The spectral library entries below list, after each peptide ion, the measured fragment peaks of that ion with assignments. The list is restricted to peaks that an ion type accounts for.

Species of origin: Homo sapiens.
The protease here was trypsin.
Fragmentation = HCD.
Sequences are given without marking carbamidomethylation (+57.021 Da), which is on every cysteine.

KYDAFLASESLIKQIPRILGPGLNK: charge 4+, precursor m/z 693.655
#1 (101.071 5%) <imm Q>
#2 (102.055 10%) <imm E>
#3 (120.080 35%) <imm F>
#4 (129.102 100%) <y1-H2O>
#5 (130.086 9%) <y1-NH3>
#6 (136.075 22%) <imm Y>
#7 (147.112 15%) <y1>
#8 (173.128 5%) <int. SL-CO>
#9 (201.122 7%) <int. SL>
#10 (244.128 5%) <y2-NH3>
#11 (261.155 13%) <y2>
#12 (279.096 5%) <int. YD>
#13 (292.164 5%) <b2>
#14 (334.138 8%) <int. DAF>
#15 (350.133 7%) <int. YDA>
#16 (407.191 5%) <b3>
#17 (583.033 7%) <y16+++>
#18 (585.336 4%) <y6>
#19 (625.293 8%) <b5>
#20 (653.402 8%) <y12++>
#21 (678.742 4%) <y19+++>
#22 (689.147 4%) <p-H2O++++>
#23 (689.393 18%) <p-NH3++++>
#24 (689.642 23%) <p-NH3++++ isotope>
#25 (689.893 19%) <p-NH3++++ 2nd isotope>
#26 (716.436 4%) <y20+++>
#27 (717.446 15%) <y13++>
#28 (738.379 6%) <b6>
#29 (765.464 5%) <y21+++>
#30 (773.990 11%) <y14++>
#31 (789.139 5%) <y22+++>
#32 (809.410 5%) <b7>
#33 (827.475 10%) <y23+++>
#34 (874.047 8%) <y16++>
#35 (881.830 10%) <y24+++>
#36 (982.081 7%) <y18++>
#37 (982.588 11%) <y18++ isotope>
#38 (1017.606 10%) <y19++>
#39 (1064.654 6%) <y10>
#40 (1074.145 4%) <y20++>
Reliability: highly likely